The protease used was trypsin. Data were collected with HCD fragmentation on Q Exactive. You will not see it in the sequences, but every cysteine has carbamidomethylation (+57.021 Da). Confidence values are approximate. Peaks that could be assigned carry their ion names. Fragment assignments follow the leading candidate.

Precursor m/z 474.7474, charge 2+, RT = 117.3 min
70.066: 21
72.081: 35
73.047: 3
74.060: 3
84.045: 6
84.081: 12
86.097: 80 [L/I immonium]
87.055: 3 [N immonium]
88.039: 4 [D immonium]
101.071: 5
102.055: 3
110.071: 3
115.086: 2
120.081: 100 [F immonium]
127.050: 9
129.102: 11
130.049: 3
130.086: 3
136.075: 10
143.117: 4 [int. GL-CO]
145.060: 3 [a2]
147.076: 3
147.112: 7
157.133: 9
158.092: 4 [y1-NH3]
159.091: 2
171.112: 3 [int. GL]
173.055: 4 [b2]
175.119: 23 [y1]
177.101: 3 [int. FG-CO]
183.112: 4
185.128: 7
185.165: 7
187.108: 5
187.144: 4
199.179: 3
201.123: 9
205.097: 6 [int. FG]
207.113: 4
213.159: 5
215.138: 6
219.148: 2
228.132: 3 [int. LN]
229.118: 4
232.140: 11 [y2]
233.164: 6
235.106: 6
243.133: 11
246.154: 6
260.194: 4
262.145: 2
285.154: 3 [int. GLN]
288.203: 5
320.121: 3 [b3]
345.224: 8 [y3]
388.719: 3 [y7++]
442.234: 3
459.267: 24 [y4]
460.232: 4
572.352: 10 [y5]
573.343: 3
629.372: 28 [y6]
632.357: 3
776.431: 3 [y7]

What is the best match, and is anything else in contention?
GDFGLNIGR (fairly confident) or GDFGINIGR (doubtful)

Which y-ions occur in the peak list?
y1, y2, y3, y4, y5, y6 and y7.

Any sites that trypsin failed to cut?
No, none.